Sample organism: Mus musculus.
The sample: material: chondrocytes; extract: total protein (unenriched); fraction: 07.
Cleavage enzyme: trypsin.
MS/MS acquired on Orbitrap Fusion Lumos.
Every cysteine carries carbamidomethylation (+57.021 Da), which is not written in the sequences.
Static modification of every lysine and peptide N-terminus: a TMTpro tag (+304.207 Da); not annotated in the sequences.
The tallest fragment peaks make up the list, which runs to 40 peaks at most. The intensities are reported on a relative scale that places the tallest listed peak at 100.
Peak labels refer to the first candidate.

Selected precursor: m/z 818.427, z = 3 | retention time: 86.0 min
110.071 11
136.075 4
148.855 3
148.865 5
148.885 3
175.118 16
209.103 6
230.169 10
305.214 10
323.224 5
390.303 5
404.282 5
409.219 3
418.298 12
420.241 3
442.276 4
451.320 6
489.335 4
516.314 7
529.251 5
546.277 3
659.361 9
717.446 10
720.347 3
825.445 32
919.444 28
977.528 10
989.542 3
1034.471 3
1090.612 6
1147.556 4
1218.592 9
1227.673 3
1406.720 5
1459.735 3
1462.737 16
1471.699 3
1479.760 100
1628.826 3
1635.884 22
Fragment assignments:
- 175.118: y1
- 516.314: y4
- 825.445: y7
- 420.241: b1
- 720.347: b4
- 1628.826: b9
- 305.214: tag ion
Leading candidate: DGENVMMKDPPDLLDR [90%]
Modified residues: only the fixed ones
Cleavages seen: 5 of 15
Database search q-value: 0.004
Source protein: Spermatid perinuclear RNA-binding protein (Strbp, Q91WM1)
Residues: 177-192
Stretches of unproven order: G2-N4, V5-D9, P10-D12, L13-D15
Further peaks fit a co-eluting peptide: LALDMEIHAYR/2 at m/z 818.45, with y3 409.219, b2 489.335, y4 546.277, y5 659.361, b4 717.446, y7 919.444, b6 977.528, y8 1034.471, b7 1090.612, y9 1147.556, y10 1218.592, b8 1227.673